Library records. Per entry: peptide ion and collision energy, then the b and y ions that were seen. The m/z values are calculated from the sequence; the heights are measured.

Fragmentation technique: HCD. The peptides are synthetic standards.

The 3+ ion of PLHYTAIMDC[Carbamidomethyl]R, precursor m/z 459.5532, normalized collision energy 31
175.119 6 y1
211.144 5 b2
291.112 5 y4(2+)
306.661 12 b5(2+)
335.150 100 y2
342.179 10 b6(2+)
348.203 18 b3
450.177 45 y3
511.266 8 b4
581.217 96 y4
612.314 9 b5
683.351 44 b6
694.301 23 y5
765.338 13 y6
796.435 8 b7
866.386 3 y7
1029.449 2 y8

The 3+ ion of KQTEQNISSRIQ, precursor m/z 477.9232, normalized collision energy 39
147.076 25 y1
257.161 7 b2
260.160 6 y2
358.208 4 b3
365.180 1 b6(2+)
416.262 9 y3
487.251 10 b4
503.294 37 y4
588.304 3 y10(2+)
590.326 100 y5
615.310 9 b5
652.334 1 y11(2+)
703.410 8 y6
729.353 15 b6
817.453 3 y7

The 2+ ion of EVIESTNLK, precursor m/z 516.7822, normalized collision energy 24
147.113 5 y1
229.118 41 b2
260.197 4 y2
342.202 7 b3
346.185 2 y6(2+)
374.240 4 y3
402.727 68 y7(2+)
452.261 3 y8(2+)
471.245 2 b4
475.287 14 y4
562.320 76 y5
691.362 100 y6
804.446 71 y7

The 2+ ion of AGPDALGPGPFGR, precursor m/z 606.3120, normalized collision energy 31
175.119 2 y1
226.119 2 b3
232.140 4 y2
341.146 11 b4
379.209 1 y3
412.183 14 b5
476.262 4 y4
525.267 9 b6
533.283 5 y5
542.283 24 y11(2+)
570.793 4 y12(2+)
582.288 4 b7
630.336 47 y6
687.357 100 y7
800.441 36 y8
871.478 14 y9
986.505 7 y10
1083.558 1 y11

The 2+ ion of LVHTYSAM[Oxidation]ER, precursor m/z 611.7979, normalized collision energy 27
175.119 2 y1
213.160 3 b2
350.219 21 b3
451.266 7 b4
505.722 100 y8(2+)
522.234 2 y4
555.256 8 y9(2+)
609.266 10 y5
614.330 2 b5
772.329 22 y6
873.377 31 y7
1010.436 9 y8

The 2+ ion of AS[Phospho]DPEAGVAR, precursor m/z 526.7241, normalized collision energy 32
175.119 4 y1
239.043 2 b2
246.156 6 y2
345.224 3 y3
350.193 100 y7(2+)
402.246 35 y4
473.283 47 y5
602.326 30 y6
699.378 89 y7
814.405 4 y8

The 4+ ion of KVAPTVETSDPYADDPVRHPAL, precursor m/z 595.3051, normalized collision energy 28
132.102 16 y1
203.139 6 y2
219.129 1 y4(2+)
228.171 2 b2
299.208 11 b3
300.192 18 y3
363.213 3 b7(2+)
395.240 9 y7(2+)
396.261 1 b4
413.737 3 b8(2+)
437.251 3 y4
450.898 23 y12(3+)
452.754 4 y8(2+)
489.241 2 y13(3+)
497.308 22 b5
510.267 4 y9(2+)
514.767 1 b10(2+)
545.786 8 y10(2+)
593.352 3 y5
596.377 30 b6
627.317 10 y11(2+)
675.844 100 y12(2+)
725.419 19 b7
733.357 19 y13(2+)
776.873 18 y14(2+)
789.473 14 y7
826.467 26 b8
891.918 12 y16(2+)
904.500 3 y8
1028.526 7 b10
1090.564 3 y10

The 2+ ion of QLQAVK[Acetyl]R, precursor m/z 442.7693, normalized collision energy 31
175.119 26 y1
242.150 13 b2
345.224 40 y2
370.208 2 b3
444.293 41 y3
515.330 97 y4
643.389 100 y5
756.473 10 y6